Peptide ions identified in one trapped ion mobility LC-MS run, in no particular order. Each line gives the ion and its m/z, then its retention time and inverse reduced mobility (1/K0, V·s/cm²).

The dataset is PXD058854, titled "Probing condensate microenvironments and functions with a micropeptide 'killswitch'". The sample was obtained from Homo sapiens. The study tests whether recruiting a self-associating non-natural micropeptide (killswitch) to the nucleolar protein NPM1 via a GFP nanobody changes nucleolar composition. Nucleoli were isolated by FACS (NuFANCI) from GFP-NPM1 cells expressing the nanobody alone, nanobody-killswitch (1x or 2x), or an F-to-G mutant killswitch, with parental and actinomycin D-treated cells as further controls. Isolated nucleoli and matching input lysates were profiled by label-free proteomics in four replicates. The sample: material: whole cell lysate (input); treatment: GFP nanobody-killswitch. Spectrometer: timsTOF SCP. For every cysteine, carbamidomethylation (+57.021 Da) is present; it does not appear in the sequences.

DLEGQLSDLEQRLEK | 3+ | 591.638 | 48.1 min | 0.823
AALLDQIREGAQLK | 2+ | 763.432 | 37.6 min | 1.100
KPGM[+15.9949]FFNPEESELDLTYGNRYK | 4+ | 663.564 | 38.7 min | 0.924
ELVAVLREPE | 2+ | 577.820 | 34.8 min | 0.893
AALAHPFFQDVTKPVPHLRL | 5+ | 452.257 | 42.1 min | 0.823
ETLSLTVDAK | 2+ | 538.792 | 29.3 min | 0.880
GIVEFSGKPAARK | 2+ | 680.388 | 17.9 min | 0.976